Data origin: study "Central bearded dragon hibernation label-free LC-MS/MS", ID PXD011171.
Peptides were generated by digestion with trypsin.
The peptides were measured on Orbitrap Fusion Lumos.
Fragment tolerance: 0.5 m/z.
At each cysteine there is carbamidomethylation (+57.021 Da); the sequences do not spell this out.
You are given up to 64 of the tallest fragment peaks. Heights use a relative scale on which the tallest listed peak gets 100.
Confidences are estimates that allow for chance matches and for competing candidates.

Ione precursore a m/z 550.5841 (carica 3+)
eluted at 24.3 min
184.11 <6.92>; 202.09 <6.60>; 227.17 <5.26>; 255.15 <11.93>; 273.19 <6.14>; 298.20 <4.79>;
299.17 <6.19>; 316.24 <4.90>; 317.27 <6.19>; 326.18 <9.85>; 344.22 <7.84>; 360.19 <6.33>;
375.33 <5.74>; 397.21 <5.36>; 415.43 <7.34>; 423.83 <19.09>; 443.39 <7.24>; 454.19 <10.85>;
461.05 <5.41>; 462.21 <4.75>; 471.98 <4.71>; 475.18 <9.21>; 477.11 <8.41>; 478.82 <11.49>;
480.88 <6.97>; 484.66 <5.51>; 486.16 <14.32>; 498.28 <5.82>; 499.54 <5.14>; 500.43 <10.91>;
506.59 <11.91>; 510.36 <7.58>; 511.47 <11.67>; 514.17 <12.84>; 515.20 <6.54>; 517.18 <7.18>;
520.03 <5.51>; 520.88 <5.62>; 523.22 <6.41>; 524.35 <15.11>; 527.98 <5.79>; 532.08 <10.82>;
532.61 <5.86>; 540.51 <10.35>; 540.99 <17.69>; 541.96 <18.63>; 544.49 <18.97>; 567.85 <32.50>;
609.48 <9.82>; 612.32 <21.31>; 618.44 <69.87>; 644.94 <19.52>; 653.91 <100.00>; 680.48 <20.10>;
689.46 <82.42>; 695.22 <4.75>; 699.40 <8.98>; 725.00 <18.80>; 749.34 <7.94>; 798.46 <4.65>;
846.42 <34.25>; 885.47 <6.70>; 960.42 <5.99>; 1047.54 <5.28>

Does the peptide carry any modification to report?
No, there is none to report.

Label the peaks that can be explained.
m/z 360.19: y3 +NAR
m/z 475.18: y4 +D
m/z 612.32: y5 +H
m/z 749.34: y6 +H
m/z 375.33: y6++
m/z 846.42: y7 +P
m/z 423.83: y7++
m/z 960.42: y8 +N
m/z 480.88: y8++
m/z 1047.54: y9 +S
m/z 524.35: y9++
m/z 567.85: y10++ +S
m/z 618.44: y11++ +T
m/z 653.91: y12++ +A
m/z 689.46: y13++ +A
m/z 725.00: y14++ +A
m/z 202.09: b3 +GGS
m/z 273.19: b4 +A
m/z 344.22: b5 +A
m/z 609.48: y11-H2O++
m/z 644.94: y12-H2O++
m/z 680.48: y13-H2O++
m/z 184.11: b3-H2O
m/z 255.15: b4-H2O
m/z 326.18: b5-H2O
m/z 397.21: b6-H2O
m/z 498.28: b7-H2O

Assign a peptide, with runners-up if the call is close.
{"GGSAAATSSNPHHDNAR": "99%"}

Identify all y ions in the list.
y3, y4, y5, y6, y7, y8, y9, y10, y11, y12, y13 and y14.